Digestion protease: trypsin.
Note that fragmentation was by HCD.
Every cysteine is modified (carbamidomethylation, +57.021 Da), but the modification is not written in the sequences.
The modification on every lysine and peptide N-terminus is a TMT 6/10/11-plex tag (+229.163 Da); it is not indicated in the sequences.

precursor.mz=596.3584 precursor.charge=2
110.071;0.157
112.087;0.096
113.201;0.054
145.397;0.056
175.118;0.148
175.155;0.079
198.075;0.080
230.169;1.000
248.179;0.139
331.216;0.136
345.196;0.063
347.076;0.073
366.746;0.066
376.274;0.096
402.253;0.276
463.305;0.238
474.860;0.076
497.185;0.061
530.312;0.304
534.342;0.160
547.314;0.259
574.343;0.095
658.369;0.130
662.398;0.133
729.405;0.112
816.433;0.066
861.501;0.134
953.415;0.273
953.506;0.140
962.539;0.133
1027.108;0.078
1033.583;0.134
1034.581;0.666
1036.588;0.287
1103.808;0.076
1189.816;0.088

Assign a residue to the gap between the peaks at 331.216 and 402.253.
Observed difference: 71.037. Matching residue: alanine (A). Residue mass: 71.037.

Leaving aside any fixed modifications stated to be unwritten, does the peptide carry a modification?
No, nothing to report.

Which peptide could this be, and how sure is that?
* TAQQASK (confidence 99%)

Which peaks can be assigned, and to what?
mz,ion
230.169,tag ion
331.216,b(1)
376.274,y(1)
402.253,b(2)
463.305,y(2)
530.312,b(3)
534.342,y(3)
658.369,b(4)
662.398,y(4)
729.405,b(5)
816.433,b(6)
861.501,y(6)

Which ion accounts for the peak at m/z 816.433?
At m/z 816.433 the ion is b(6), which denotes the first 6 residues (TAQQAS), charge 1+.